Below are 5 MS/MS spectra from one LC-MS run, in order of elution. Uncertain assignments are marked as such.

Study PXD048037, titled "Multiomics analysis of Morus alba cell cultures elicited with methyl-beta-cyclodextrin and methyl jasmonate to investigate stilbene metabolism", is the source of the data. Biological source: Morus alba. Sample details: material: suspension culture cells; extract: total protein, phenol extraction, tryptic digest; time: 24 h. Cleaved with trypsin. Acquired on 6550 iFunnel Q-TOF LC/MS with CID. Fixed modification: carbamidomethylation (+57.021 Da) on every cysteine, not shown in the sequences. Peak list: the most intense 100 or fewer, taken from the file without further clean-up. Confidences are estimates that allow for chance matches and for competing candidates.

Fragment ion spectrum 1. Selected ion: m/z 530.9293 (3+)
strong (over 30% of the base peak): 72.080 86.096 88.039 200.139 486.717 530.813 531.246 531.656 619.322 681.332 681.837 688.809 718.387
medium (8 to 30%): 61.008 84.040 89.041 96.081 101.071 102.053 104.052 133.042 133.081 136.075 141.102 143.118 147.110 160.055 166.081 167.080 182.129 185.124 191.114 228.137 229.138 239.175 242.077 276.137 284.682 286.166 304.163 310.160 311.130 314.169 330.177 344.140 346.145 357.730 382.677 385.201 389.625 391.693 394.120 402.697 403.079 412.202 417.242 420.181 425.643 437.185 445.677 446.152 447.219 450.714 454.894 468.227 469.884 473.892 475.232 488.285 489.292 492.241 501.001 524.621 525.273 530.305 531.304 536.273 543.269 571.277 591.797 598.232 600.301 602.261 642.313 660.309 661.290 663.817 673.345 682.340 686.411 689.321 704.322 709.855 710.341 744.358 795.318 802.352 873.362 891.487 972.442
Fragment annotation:
  304.163 y2
  417.242 y3
  488.285 y4
  619.322 y5
  310.160 y5++
  718.387 y6
  475.232 y8++
  314.169 b3
  571.277 b6
  642.313 b7
  802.352 b8
  873.362 b9
  972.442 b10
  143.118 a2
  72.080 imm. V
  86.096 imm. L/I
  104.052 imm. M
  133.042 imm. C(cam)
  489.292 y4 isotope
Proposed peptide: VAE[+14.0157]EAGACAVMALER
Match probability: 65%
Alternatives: VAEE[+14.0157]AGACAVMALER (prob. 10%)

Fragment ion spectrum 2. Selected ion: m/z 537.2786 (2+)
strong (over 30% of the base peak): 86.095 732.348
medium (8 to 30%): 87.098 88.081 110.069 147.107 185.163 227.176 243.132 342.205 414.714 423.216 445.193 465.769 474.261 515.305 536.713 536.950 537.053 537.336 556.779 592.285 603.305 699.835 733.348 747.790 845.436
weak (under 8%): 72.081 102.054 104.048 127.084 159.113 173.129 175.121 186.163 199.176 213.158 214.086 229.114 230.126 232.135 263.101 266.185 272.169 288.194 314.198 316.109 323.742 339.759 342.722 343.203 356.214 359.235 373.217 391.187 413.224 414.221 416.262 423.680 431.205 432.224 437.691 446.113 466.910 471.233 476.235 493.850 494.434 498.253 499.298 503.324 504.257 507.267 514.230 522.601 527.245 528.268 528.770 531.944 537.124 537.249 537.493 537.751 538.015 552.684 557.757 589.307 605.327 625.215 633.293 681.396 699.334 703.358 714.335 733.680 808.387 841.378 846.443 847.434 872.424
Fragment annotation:
  175.121 y1
  288.194 y2
  359.235 y3
  474.261 y4
  603.305 y5
  732.348 y6
  845.436 y7
  423.216 y7++
  229.114 b2
  342.205 b3
  471.233 b4
  714.335 y6-H2O
  414.221 y7-H2O++
  414.714 y7-NH3++
  528.268 precursor-H2O++
  316.109 internal EDA
  356.214 internal LLE
  86.095 imm. L/I
  102.054 imm. E
  87.098 imm. L/I isotope
  528.770 precursor-H2O++ isotope
  733.348 y6 isotope
  846.443 y7 isotope
Proposed peptide: [+27.9949]-SLLEEDAIR
Match probability: 75%
Alternatives: S[+27.9949]LLEEDAIR (prob. 10%)

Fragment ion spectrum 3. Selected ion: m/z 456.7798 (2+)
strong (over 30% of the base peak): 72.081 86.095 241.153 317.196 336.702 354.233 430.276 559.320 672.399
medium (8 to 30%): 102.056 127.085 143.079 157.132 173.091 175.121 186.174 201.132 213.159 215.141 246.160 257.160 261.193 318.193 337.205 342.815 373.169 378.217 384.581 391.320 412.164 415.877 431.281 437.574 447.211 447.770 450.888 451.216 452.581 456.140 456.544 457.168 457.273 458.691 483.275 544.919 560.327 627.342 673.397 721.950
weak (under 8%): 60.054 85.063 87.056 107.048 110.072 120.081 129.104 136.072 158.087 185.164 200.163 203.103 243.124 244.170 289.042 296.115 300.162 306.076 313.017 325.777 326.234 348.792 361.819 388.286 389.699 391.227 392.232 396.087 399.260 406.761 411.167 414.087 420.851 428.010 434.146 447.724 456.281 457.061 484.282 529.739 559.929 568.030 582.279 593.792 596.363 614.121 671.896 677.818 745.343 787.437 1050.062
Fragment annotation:
  175.121 y1
  246.160 y2
  317.196 y3
  430.276 y4
  559.320 y5
  672.399 y6
  336.702 y6++
  241.153 b2
  354.233 b3
  483.275 b4
  596.363 b5
  300.162 y3-NH3
  213.159 a2
  447.770 precursor-H2O++
  72.081 imm. V
  86.095 imm. L/I
  102.056 imm. E
  337.205 y6++ isotope
  431.281 y4 isotope
  484.282 b4 isotope
  560.327 y5 isotope
  673.397 y6 isotope
Proposed peptide: [+27.9949]-IVLELAAR
Match probability: 90%

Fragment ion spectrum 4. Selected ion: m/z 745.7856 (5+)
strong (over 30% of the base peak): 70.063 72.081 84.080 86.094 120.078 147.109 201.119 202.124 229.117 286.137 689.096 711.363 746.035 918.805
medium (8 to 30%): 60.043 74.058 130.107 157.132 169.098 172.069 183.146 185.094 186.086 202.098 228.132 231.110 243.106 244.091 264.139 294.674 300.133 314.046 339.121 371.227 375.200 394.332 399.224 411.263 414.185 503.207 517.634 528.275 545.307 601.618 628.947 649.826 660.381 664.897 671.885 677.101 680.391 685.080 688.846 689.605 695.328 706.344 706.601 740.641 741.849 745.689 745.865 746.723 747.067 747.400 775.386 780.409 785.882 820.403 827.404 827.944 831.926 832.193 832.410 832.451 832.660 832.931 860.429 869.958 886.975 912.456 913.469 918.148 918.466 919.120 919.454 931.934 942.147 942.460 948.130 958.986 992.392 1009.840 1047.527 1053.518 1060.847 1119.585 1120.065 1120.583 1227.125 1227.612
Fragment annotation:
  649.826 y10++
  775.386 y12++
  1119.585 y18++
  780.409 y19+++
  1227.125 y20++
  918.148 y23+++
  229.117 b2
  286.137 b3
  399.224 b4
  680.391 b7
  201.119 a2
  371.227 a4
  375.200 internal FLN
  70.063 imm. P
  84.080 imm. K-NH3
  86.094 imm. L/I
  120.078 imm. F
Proposed peptide: DLGLPAIGFSPMANTPILLHDHNEFLNKDEYLK as its M+2 isotope
Match probability: 85%

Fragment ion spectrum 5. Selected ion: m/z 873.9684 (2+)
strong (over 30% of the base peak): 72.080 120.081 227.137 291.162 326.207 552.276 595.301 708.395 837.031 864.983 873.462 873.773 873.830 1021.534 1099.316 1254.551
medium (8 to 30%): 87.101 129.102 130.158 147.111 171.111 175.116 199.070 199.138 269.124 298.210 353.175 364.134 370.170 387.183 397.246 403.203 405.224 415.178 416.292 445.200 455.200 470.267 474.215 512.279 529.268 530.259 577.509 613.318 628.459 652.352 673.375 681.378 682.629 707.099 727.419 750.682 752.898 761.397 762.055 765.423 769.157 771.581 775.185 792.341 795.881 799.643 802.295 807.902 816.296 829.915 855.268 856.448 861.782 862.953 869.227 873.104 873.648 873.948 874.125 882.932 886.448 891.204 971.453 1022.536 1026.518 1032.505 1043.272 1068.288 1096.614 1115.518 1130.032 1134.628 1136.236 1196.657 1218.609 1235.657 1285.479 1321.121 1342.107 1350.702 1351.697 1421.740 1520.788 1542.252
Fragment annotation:
  147.111 y1
  291.162 y3
  552.276 y5
  1021.534 y9
  1134.628 y10
  1235.657 y11
  1350.702 y12
  1421.740 y13
  1520.788 y14
  227.137 b2
  326.207 b3
  397.246 b4
  512.279 b5
  613.318 b6
  129.102 y1-H2O
  595.301 b6-H2O
  708.395 b7-H2O
  298.210 a3
  72.080 imm. V
  120.081 imm. F
  1022.536 y9 isotope
Proposed peptide: [+27.9949]-VVVADTLQEIVFNSGK
Match probability: 90%